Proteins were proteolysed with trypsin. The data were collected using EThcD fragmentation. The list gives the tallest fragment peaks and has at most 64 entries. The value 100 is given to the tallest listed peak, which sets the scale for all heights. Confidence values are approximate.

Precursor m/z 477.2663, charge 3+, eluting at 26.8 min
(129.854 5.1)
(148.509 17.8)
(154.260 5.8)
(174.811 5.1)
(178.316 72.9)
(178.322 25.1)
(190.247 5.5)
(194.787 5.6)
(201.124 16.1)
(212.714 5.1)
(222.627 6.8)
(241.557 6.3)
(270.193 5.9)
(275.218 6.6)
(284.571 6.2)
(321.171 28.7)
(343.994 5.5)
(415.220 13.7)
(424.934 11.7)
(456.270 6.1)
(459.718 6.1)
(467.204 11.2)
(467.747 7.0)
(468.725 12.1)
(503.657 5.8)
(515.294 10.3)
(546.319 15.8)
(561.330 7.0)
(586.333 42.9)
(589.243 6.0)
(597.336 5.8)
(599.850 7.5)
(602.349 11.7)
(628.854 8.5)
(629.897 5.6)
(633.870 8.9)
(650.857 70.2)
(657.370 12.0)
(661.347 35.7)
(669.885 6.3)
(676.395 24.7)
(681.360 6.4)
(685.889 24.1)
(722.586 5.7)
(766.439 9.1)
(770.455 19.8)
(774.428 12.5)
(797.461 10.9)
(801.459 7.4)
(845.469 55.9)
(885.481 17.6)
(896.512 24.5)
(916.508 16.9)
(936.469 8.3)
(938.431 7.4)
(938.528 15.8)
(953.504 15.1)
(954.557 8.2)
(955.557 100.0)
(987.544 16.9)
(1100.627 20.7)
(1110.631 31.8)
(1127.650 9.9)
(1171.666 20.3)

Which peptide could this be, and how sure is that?
M(+15.99)RKPDLAAAIAEK, 99%

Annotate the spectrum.
602.349 (y6); 515.294 (z5); 586.333 (z6); 657.370 (z7); 770.455 (z8); 885.481 (z9); 1110.631 (z11); 633.870 (z12^2); 321.171 (c2); 546.319 (c4); 661.347 (c5); 774.428 (c6); 845.469 (c7); 916.508 (c8); 987.544 (c9); 1100.627 (c10); 1171.666 (c11); 650.857 (c12^2)